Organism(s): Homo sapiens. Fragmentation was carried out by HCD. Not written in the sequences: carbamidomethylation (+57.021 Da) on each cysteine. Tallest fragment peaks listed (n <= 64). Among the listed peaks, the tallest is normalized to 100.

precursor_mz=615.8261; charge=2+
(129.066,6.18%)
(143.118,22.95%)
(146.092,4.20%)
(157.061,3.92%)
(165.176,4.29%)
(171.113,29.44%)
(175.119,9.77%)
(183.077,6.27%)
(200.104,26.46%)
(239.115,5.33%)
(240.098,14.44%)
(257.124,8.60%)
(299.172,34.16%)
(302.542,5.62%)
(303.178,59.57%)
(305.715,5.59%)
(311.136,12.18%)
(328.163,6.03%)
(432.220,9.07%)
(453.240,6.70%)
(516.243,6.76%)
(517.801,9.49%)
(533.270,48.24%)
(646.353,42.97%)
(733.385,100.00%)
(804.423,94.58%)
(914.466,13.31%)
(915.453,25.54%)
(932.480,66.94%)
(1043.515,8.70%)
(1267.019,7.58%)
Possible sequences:
1) VAQQASLTEQR, probability 0.99
Modified residues: none | Elemental formula: C50H87N17O19 | Calculated mass: 1229.6364 Da | Organism: Homo sapiens | Stretches of unproven order: V1-A2
Peak labels:
mz,ion
143.12,a(2)
171.11,b(2)
175.12,y(1)
200.10,internal-AQ
257.12,internal-QQ
299.17,b(3)
303.18,y(2)
328.16,internal-AQQ
432.22,y(3)
516.24,y(4)-17
533.27,y(4)
646.35,y(5)
733.39,y(6)
804.42,y(7)
914.47,y(8)-18
915.45,y(8)-17
932.48,y(8)
1043.52,y(9)-17